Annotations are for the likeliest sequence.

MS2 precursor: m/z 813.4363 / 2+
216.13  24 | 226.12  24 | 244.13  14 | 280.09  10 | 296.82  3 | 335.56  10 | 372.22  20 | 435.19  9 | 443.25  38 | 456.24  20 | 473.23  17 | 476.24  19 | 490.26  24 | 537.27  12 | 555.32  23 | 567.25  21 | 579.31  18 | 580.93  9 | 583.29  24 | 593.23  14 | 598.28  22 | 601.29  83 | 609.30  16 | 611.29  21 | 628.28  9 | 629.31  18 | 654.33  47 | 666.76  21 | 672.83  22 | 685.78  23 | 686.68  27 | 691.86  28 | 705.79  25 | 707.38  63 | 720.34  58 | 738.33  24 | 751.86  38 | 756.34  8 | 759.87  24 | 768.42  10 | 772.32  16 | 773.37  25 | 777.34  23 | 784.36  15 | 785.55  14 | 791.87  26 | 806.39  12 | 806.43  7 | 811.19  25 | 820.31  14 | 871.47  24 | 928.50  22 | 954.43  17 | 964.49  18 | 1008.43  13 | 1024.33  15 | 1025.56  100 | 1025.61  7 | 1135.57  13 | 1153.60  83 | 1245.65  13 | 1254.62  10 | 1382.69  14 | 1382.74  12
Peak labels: 372.22 (y3), 443.25 (y4), 871.47 (y8), 928.50 (y9), 1025.56 (y10), 1153.60 (y11), 1382.74 (y13), 691.86 (y13^2), 244.13 (b2), 473.23 (b4), 601.29 (b5), 1254.62 (b12), 456.24 (y9-17^2), 226.12 (b2-18), 583.29 (b5-18), 738.33 (b7-17), 216.13 (a2)
Likeliest peptide: [Carbamidomethyl]-SVTQQPGSEVIAPQK, 35%
Precursor neutral mass: 1624.858 Da

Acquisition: The specimen is from Mus musculus. The sample: method: nanoLC-MS/MS, timsTOF Pro. The peptides come from proteins digested with trypsin.